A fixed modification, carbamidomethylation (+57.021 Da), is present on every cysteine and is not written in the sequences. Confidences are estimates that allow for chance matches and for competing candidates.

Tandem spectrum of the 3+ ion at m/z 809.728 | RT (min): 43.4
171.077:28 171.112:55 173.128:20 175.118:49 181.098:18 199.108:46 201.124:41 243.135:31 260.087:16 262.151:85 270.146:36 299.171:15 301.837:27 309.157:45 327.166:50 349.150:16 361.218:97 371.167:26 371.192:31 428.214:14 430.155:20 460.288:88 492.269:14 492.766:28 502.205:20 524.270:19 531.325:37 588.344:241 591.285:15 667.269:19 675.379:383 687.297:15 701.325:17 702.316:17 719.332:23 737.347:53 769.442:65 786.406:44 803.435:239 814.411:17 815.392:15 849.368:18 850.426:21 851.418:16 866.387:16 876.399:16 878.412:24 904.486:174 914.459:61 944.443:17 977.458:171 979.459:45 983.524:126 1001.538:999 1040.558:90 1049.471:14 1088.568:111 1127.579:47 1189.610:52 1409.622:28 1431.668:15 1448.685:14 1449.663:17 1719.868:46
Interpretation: LSSTYGQLESGDTSPTQSGAVVSR
Confidence in the match: very strong, 99%
Molecular formula: C100H163N29O41; Theoretical neutral mass: 2426.1561 Da; Backbone bonds with an ion: 16 of 23; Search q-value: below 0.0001; Protein's organism: Sordaria macrospora; Order not fixed by the main ion series: L1-S2, S3-Q7, S10-D12
Peaks accounted for:
| m/z | ion |
|---|---|
| 1001.538 | y10 |
| 675.379 | y7 |
| 588.344 | y6 |
| 803.435 | y8 |
| 904.486 | y9 |
| 983.524 | y10-H2O |
| 1088.568 | y11 |
| 361.218 | y3 |
| 460.288 | y4 |
| 262.151 | y2 |
| 171.112 | int AV |
| 737.347 | b7 |
| 1189.610 | y12 |
| 327.166 | int PTQ |
| 175.118 | y1 |
| 199.108 | int PT |
| 309.157 | int PTQ-H2O |
| 979.459 | b9 |
| 786.406 | y8-NH3 |
| 201.124 | b2 |
| 531.325 | y5 |
| 270.146 | b3-H2O |
| 243.135 | int LE |
| 371.192 | b4-H2O |
| 1409.622 | b14-NH3 |
| 492.766 | y10-NH3++ |
| 719.332 | b7-H2O |
| 850.426 | b8 |
| 173.128 | a2 |
| 181.098 | int PT-H2O |
| 260.087 | int SGD |
| 349.150 | int YGQ |
| 299.171 | int GQL |
| 591.285 | b6-H2O |
| 1431.668 | y15-NH3 |
| 492.269 | y10-H2O++ |
| 1448.685 | y15 |
| 1049.471 | b10-NH3 |
| 428.214 | int GQLE |

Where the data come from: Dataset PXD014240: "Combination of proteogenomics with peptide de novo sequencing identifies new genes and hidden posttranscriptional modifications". The sample originates from Sordaria macrospora. Recorded for this sample: strain: R19027 (wild type); genotype: wild type; genome: PRJNA391581; material: mycelium; time: 7 days; medium: BMM liquid medium; method: trypsin digestion, pH 8. The peptides result from digestion with trypsin.